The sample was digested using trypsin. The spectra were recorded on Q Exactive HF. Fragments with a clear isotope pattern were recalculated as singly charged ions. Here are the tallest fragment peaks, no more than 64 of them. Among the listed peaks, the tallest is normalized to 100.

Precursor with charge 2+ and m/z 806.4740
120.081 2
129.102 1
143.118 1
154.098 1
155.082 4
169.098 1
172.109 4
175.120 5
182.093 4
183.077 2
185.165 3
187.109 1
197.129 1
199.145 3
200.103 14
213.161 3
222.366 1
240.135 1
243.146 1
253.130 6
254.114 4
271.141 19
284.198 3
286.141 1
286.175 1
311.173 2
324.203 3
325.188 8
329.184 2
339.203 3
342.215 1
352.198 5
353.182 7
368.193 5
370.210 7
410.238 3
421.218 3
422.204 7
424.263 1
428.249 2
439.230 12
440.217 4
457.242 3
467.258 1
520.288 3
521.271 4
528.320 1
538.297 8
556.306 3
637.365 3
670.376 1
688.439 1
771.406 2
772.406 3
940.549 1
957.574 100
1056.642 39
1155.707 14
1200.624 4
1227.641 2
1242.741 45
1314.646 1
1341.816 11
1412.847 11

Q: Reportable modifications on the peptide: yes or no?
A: No, nothing to report.

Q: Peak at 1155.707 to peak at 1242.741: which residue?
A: A residue mass of 87.032, that of serine (S), matches the observed gap of 87.034.

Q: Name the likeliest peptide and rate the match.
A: QAAVSVVPTASSLIIR
Confidence in the match: 99%

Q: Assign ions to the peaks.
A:
175.12 y1
688.44 y6
957.57 y9
1056.64 y10
1155.71 y11
1242.74 y12
1341.82 y13
1412.85 y14
200.10 b2
271.14 b3
370.21 b4
457.24 b5
556.31 b6
940.55 y9-NH3
182.09 b2-H2O
183.08 b2-NH3
253.13 b3-H2O
254.11 b3-NH3
352.20 b4-H2O
353.18 b4-NH3
439.23 b5-H2O
440.22 b5-NH3
538.30 b6-H2O
637.37 b7-H2O
172.11 a2
243.15 a3
342.22 a4
169.10 internal VS-H2O
187.11 internal VS
197.13 internal VP
199.15 internal VV
286.18 internal VSV
329.18 internal AAVS

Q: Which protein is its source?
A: 60S ribosomal protein L12 (BJF96_g9574, A0A2J8F005), residues 68 to 83.

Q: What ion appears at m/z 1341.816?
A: The ion at m/z 1341.816 is y13, corresponding to the last 13 residues (VSVVPTASSLIIR), charge 1+.

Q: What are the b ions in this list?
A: b2, b3, b4, b5 and b6.